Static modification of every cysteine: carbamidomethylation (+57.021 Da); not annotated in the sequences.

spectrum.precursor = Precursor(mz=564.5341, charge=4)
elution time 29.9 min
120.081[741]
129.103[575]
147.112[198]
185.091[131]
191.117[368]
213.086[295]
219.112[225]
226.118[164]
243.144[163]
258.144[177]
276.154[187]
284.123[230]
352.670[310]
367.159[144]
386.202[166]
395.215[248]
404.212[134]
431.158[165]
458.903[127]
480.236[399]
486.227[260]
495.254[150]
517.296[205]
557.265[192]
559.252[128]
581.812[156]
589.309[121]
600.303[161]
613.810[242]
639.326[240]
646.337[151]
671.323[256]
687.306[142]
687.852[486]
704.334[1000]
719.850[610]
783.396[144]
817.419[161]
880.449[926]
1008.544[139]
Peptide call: FANKQDLPDAM[Oxidation]KPHEIQEK
Probability correct: 99%
Mods: oxidation on M11
Elemental formula: C98H155N27O32S
Precursor mass error: +0.9 ppm
Matched intensity: 89%
Bond coverage: 14 of 18
Species: Homo sapiens
Precursor neutral mass: 2254.107 Da
Annotated peaks: 704.334 (b6), 880.449 (y7), 120.081 (F immonium), 719.850 (y12 2+), 129.103 (y1-H2O), 687.852 (y12-CH4SO 2+), 480.236 (y12 3+), 191.117 (a2), 352.670 (b6 2+), 213.086 (internal PD), 486.227 (internal NKQD), 671.323 (y11 2+), 613.810 (y10 2+), 639.326 (y11-CH4SO 2+), 284.123 (internal PDA), 219.112 (b2), 517.296 (y4), 147.112 (y1), 276.154 (y2), 258.144 (y2-H2O), 386.202 (y3-H2O), 431.158 (internal PDAM[Oxidation]), 243.144 (internal NK), 817.419 (b7), 581.812 (y10-CH4SO 2+), 646.337 (y5), 783.396 (y6), 687.306 (b6-NH3), 1008.544 (y8), 404.212 (y3), 185.091 (internal PD-CO), 559.252 (internal PDAM[Oxidation]K), 589.309 (b5)

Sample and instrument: Organism: Homo sapiens. Recorded for this sample: clinical group: histologically normal; time: fetal; material: liver; extract: basic reversed-phase peptide fractionation; method: basic reversed-phase fractionation, LTQ Orbitrap Elite; fraction: 01. Fragmentation was carried out by HCD.